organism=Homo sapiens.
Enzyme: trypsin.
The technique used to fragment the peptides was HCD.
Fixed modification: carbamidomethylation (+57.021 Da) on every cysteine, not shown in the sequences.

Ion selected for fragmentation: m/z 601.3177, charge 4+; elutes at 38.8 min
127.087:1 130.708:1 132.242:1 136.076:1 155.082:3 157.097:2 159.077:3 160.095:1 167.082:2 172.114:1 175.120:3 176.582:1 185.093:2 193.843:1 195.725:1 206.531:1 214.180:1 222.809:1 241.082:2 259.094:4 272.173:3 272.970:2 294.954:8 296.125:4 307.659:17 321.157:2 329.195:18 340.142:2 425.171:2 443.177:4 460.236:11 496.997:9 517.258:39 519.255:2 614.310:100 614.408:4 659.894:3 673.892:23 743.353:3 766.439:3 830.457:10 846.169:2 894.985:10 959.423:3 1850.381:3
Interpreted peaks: 175.120 (y1); 272.173 (y2); 329.195 (y3); 460.236 (y4); 517.258 (y5); 614.310 (y6); 307.659 (y6 2+); 743.353 (y7); 959.423 (y9); 159.077 (b2); 673.892 (b13 2+); 830.457 (b16 2+); 894.985 (b17 2+); 127.087 (int. PG-CO); 155.082 (int. PG); 157.097 (int. PS-CO); 167.082 (int. PS-H2O); 185.093 (int. PS); 241.082 (int. Q(deam)E-H2O); 259.094 (int. Q(deam)E); 443.177 (int. PSQ(deam)E)
Top candidate: SAVARPPRPGPFLPSQ(deam)EPGMGPR, 0.90
Monoisotopic mass: 2401.2325 Da
Mass error: +3.8 ppm
Intensity explained: 82%
Protein: E3 ubiquitin-protein ligase RNF43 (RNF43, Q68DV7)
Protein's organism: Homo sapiens
Observed mass: 2401.242 Da
Stretches of unproven order: S1-A2, V3-L13, S15-Q16